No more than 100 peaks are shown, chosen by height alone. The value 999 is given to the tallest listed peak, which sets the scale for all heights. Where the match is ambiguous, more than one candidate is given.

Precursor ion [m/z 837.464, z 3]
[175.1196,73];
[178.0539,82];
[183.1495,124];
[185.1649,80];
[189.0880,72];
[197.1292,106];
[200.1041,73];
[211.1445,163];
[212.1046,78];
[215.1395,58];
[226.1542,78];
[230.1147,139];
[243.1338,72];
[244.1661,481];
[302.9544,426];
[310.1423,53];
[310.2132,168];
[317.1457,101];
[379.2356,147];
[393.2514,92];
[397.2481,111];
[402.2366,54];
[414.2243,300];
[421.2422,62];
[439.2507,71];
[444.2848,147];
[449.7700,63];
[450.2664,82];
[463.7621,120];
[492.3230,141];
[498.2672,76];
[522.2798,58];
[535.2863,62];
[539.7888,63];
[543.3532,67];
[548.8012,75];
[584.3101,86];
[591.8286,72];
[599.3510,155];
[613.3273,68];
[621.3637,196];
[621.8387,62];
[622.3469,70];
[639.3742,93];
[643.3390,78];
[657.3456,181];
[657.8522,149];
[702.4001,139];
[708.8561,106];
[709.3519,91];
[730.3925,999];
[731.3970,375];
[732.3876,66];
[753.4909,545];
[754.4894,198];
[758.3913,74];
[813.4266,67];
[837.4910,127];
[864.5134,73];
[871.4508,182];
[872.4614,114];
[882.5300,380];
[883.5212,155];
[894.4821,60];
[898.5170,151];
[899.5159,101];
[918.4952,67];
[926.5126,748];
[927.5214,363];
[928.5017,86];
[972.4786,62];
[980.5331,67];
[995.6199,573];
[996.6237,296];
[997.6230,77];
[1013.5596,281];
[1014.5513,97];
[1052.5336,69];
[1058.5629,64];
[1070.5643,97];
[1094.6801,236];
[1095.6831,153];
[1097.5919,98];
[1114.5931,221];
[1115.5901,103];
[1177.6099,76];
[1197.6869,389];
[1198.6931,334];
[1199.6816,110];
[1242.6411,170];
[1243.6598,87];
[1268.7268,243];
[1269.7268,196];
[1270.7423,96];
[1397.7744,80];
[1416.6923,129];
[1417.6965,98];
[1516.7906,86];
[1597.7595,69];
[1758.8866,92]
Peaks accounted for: 244.17 is y2 +PK; 444.28 is y4 +SI; 543.35 is y5 +V; 753.49 is y7 +PI; 882.53 is y8 +E; 995.62 is y9 +I; 1094.68 is y10 +V; 1197.69 is y11 +C; 1268.73 is y12 +A; 599.35 is b5; 730.39 is b6 +M; 414.22 is b7^2 +P; 926.51 is b8 +V; 463.76 is b8^2; 1013.56 is b9 +S; 1114.59 is b10 +T; 1242.64 is b11 +Q; 621.84 is b11^2; 657.35 is b12^2 +A; 1416.69 is b13 +C; 708.86 is b13^2; 758.39 is b14^2 +V; 226.15 is y2-H2O; 864.51 is y8-H2O; 498.27 is b9-H2O^2; 548.80 is b10-H2O^2; 613.33 is b11-NH3^2; 702.40 is a6; 898.52 is a8; 183.15 is int(PI-CO); 189.09 is int(ST); 197.13 is int(PV); 200.10 is int(QA); 211.14 is int(PI); 212.10 is int(TQ-H2O); 215.14 is int(EI-CO); 230.11 is int(TQ); 243.13 is int(EI); 310.21 is int(PIV); 317.15 is int(STQ); 397.25 is int(PIVS); 657.85 is b12^2+i; 709.35 is b13^2+i; 731.40 is b6+i; 754.49 is y7+i; 899.52 is a8+i; 927.52 is b8+i; 996.62 is y9+i; 997.62 is y9+2i; 1095.68 is y10+i; 1115.59 is b10+i; 1198.69 is y11+i; 1269.73 is y12+i; 1417.70 is b13+i
Suggested sequence: LSREIMPVSTQACVIEPIVSIPK
Reliability: 99%
Other possibilities: none
Chemical formula: C111H192N28O33S2; Theoretical neutral mass: 2509.3648 Da; Explained intensity: 72%; Bonds covered: 15 of 22; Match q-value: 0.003; From protein: Histone acetyltransferase KAT6A (KAT6A, Q92794); Protein positions: 1175-1197; Measured neutral mass: 2509.370 Da; Order not shown by the fragments: L1-I5, P17-I18, S20-I21, P22-K23

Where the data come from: Sample from Homo sapiens. Recorded for this sample: strain: HEK293; material: cells; extract: FLAG immunoprecipitation. Proteolytic enzyme: trypsin. Spectra from Q Exactive HF, fragmentation method HCD.